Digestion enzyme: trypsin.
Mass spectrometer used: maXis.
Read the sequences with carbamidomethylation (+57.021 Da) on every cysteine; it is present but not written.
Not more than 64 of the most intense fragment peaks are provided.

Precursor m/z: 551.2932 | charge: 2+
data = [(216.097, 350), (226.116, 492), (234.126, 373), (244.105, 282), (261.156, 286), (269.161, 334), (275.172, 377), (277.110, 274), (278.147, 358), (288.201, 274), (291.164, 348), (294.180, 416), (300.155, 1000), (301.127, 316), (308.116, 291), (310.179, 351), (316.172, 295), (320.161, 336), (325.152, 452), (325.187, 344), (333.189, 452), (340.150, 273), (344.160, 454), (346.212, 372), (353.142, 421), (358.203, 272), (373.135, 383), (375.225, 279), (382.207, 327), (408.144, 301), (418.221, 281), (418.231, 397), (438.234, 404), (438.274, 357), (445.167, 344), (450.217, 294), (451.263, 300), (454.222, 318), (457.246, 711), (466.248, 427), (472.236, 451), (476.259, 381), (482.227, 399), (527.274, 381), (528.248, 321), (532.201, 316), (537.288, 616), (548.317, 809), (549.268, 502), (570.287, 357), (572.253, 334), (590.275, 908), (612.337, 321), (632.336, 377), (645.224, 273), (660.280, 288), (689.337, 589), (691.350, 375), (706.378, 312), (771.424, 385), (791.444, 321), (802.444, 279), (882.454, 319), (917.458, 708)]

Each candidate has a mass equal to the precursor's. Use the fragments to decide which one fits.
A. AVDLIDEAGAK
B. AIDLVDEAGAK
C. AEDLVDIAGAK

B; AIDLVDEAGAK. b and y ions matched in the spectrum: 4 for A, 7 for B and 2 for C.

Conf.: confident
Peak identities: b3 = 300.155 | y6 = 590.275 | y5-H2O = 457.246 | y9 = 917.458 | y7 = 689.337 | y3 = 275.172 | y4 = 346.212 | y8 = 802.444